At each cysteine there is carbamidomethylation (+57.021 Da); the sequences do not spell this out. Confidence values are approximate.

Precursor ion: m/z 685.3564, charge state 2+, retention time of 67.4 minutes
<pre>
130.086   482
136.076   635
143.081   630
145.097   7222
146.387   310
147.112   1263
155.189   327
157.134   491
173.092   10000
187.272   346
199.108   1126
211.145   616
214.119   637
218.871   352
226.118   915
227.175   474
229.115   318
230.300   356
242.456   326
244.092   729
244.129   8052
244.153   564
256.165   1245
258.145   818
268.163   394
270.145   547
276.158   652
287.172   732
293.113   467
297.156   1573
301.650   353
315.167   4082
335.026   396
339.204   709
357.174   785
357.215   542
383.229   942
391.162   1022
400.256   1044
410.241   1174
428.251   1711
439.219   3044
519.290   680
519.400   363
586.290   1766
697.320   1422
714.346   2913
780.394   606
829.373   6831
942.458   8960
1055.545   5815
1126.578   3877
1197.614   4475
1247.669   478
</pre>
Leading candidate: TAAALLDQFYEK
Chance of being right: 99%
Elemental formula: C63H96N14O20
Bonds covered: 10 of 11
From protein: Sushi-repeat-containing protein SRPX (Srpx, Q9R0M3)
Residues: 328-339
Species: Mus musculus
Precursor neutral mass: 1368.698 Da
Order not fixed by the main ion series: T1-A2
What each peak is:
<pre>
130.086   482 <y1-NH3>
136.076   635 <immonium Y>
143.081   630 <internal AA>
145.097   7222 <a2>
146.387   310 <none>
147.112   1263 <y1>
155.189   327 <none>
157.134   491 <none>
173.092   10000 <b2>
187.272   346 <none>
199.108   1126 <none>
211.145   616 <none>
214.119   637 <internal AAA>
218.871   352 <none>
226.118   915 <b3-H2O>
227.175   474 <internal LL>
229.115   318 <none>
230.300   356 <none>
242.456   326 <none>
244.092   729 <internal DQ>
244.129   8052 <b3>
244.153   564 <none>
256.165   1245 <internal AAL>
258.145   818 <y2-H2O>
268.163   394 <none>
270.145   547 <none>
276.158   652 <y2>
287.172   732 <a4>
293.113   467 <internal YE>
297.156   1573 <b4-H2O>
301.650   353 <none>
315.167   4082 <b4>
335.026   396 <none>
339.204   709 <none>
357.174   785 <internal LDQ>
357.215   542 <none>
383.229   942 <none>
391.162   1022 <internal DQF>
400.256   1044 <a5>
410.241   1174 <b5-H2O>
428.251   1711 <b5>
439.219   3044 <y3>
519.290   680 <none>
519.400   363 <none>
586.290   1766 <y4>
697.320   1422 <y5-NH3>
714.346   2913 <y5>
780.394   606 <none>
829.373   6831 <y6>
942.458   8960 <y7>
1055.545   5815 <y8>
1126.578   3877 <y9>
1197.614   4475 <y10>
1247.669   478 <none>
</pre>

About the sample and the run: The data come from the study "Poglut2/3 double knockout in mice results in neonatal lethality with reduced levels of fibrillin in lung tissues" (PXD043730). The biological source of the sample is Mus musculus. Enzyme used for proteolysis: trypsin. Precursors were fragmented using HCD; instrument: Q Exactive.